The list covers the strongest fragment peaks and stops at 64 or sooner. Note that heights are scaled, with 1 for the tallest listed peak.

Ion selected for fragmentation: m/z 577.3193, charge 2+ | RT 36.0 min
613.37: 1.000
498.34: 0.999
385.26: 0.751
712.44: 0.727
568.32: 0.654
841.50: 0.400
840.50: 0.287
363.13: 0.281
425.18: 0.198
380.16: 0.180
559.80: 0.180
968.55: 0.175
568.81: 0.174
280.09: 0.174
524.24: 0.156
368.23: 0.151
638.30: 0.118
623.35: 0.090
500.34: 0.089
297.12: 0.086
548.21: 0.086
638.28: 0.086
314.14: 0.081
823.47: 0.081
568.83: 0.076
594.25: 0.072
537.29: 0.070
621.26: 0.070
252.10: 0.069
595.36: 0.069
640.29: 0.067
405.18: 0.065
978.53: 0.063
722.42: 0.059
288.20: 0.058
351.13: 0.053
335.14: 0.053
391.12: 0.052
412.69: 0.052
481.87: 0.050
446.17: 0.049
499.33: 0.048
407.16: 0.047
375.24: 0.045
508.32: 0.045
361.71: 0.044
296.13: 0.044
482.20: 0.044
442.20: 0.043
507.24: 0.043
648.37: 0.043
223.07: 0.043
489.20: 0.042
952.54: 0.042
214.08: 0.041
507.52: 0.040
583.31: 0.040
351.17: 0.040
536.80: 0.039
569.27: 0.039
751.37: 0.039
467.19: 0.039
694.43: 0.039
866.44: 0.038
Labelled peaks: 385.26 (y3 +PLR), 498.34 (y4 +I), 613.37 (y5 +D), 712.44 (y6 +V), 840.50 (y7 +Q), 968.55 (y8 +Q), 314.14 (b2 +[+57.0215]-QQ), 442.20 (b3 +Q), 866.44 (b7), 368.23 (y3-NH3), 595.36 (y5-H2O), 694.43 (y6-H2O), 823.47 (y7-NH3), 297.12 (b2-NH3), 425.18 (b3-NH3), 524.24 (b4-NH3), 638.30 (b5-H2O), 751.37 (b6-H2O), 568.32 (p-H2O++), 568.81 (p-NH3++)
Best match: [+57.0215]-QQQVDIPLR
ID confidence: likely, 80%
Precursor neutral mass: 1152.624 Da

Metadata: Sample from Homo sapiens. Sample details: strain: FreeStyle 293-F; material: cells; treatment: vehicle (DMSO); time: 10 min. Protease: trypsin.